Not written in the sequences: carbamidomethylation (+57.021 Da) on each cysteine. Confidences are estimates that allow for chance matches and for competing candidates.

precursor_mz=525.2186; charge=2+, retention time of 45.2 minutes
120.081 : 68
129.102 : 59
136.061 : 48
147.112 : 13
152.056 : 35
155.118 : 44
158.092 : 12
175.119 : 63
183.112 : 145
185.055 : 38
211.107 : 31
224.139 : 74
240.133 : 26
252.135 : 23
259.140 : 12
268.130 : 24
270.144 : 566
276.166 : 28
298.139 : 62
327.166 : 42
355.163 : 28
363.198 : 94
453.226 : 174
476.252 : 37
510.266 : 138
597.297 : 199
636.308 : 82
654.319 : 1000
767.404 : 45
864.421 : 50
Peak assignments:
ion	m/z
y1	175.119
y2	276.166
y3	363.198
y4	510.266
y5	597.297
y6	654.319
y7	767.404
y1-NH3	158.092
y2-NH3	259.140
y6-H2O	636.308
b2-H3PO4	185.055
b3-H3PO4	298.139
b4-H3PO4	355.163
F immonium	120.081
Plausible peptides:
1. DS(+79.97)LGSFSTR: 99%
Formula: C40H65N12O19P
Theoretical neutral mass: 1048.4227 Da
Matched intensity: 57%
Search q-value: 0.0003
From protein: 182 kDa tankyrase-1-binding protein (Tnks1bp1, P58871)
Taxon: Mus musculus
Observed mass: 1048.423 Da

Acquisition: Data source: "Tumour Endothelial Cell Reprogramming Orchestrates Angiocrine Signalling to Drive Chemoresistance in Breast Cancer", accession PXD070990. The specimen is from Mus musculus. Proteins were subjected to digestion with trypsin. Mass spectrometer used: Q Exactive.